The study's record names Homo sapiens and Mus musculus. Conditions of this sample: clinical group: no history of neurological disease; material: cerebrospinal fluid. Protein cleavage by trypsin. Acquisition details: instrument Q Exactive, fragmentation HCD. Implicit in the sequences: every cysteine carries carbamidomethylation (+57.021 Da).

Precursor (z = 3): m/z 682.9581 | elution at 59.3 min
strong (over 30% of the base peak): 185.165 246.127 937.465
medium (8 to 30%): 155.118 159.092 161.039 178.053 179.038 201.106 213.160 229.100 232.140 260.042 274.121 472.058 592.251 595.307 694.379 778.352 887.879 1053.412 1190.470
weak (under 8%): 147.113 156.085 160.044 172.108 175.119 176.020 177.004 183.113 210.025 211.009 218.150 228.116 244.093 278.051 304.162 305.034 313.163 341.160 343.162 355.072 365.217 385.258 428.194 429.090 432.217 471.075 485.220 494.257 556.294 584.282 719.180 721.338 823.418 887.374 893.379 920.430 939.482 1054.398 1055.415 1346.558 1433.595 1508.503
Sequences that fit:
- CLPGWSGVHCDSVCAEGR - almost certain, 99%
Modifications: only the fixed ones
Theoretical neutral mass: 2045.8506 Da
Bonds covered: 12 of 17
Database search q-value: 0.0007
Residues whose order the peaks leave open: C1-L2, P3-G4, G7-V8, S12-V13, A15-E16
Marked peaks: 159.09 [immonium W], 175.12 [y1+], 232.14 [y2+], 246.13 [a2+], 274.12 [b2+], 341.16 [int PGW], 428.19 [b4+], 432.22 [y4+], 584.28 [int PGWSGV], 592.25 [y5+], 778.35 [y7+], 887.37 [y16++], 887.88 [y16++ isotope], 893.38 [y8+], 1053.41 [y9+], 1190.47 [y10+], 1346.56 [y12+], 1433.60 [y13+]